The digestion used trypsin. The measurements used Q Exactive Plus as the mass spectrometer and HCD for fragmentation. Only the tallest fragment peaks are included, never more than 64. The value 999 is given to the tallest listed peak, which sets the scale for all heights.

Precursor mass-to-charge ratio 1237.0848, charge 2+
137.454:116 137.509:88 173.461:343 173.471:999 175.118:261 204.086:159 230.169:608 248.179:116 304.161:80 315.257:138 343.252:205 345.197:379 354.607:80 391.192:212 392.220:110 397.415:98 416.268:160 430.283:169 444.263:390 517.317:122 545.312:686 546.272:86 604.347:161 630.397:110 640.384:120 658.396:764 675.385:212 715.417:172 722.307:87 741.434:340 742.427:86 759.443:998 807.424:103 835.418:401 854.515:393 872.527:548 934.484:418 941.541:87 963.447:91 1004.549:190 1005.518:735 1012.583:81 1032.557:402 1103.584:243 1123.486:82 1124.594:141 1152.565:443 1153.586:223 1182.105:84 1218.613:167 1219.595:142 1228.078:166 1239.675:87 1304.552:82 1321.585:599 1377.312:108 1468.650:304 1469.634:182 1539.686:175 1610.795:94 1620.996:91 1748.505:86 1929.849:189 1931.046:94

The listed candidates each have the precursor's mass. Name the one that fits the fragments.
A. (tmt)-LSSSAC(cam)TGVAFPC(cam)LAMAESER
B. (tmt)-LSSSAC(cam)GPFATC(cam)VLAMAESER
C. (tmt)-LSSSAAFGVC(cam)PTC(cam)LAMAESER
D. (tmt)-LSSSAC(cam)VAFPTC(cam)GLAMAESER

(tmt)-LSSSAC(cam)VAFPTC(cam)GLAMAESER, listed as D. b and y ions matched to peaks: 10 for A, 12 for B, 9 for C and 17 for D.

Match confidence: confident
Labelled peaks: 175.118 -> y1 | 304.161 -> y2 | 391.192 -> y3 | 722.307 -> y6 | 963.447 -> y9 | 1123.486 -> y10 | 1321.585 -> y12 | 1468.650 -> y13 | 1539.686 -> y14 | 343.252 -> b1 | 430.283 -> b2 | 517.317 -> b3 | 604.347 -> b4 | 675.385 -> b5 | 835.418 -> b6 | 934.484 -> b7 | 1005.518 -> b8 | 1304.552 -> y12-17 | 315.257 -> a1 | 807.424 -> a6 | 1228.078 -> parent-18^2 | 230.169 -> cleaved tag